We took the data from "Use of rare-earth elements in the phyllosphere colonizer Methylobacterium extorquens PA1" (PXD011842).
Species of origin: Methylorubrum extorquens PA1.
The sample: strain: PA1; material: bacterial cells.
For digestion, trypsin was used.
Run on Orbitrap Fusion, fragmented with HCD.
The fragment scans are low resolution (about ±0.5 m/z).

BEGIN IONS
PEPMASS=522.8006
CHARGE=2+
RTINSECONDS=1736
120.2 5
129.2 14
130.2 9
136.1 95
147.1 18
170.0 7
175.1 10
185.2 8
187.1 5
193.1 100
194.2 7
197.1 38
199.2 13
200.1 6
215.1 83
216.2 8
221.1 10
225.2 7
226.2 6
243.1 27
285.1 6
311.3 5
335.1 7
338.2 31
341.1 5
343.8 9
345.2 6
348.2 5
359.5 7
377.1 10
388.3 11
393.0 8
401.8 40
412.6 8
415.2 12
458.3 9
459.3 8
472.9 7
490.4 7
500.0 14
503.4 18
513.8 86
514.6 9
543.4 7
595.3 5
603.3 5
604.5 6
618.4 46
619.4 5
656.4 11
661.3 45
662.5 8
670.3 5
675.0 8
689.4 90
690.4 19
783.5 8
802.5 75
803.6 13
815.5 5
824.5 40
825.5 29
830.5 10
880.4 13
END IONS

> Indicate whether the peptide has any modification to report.
Negative.

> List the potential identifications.
EILADDKLK
ID confidence: very strong, 99%
Next best: none

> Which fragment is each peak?
147.1 = y1 | 388.3 = y3 | 503.4 = y4 | 618.4 = y5 | 689.4 = y6 | 345.2 = y6(2+) | 802.5 = y7 | 401.8 = y7(2+) | 458.3 = y8(2+) | 243.1 = b2 | 225.2 = b2-H2O | 338.2 = b3-H2O | 880.4 = b8-H2O | 215.1 = a2 | 513.8 = parent-H2O(2+) | 619.4 = y5 M+1 | 690.4 = y6 M+1 | 803.6 = y7 M+1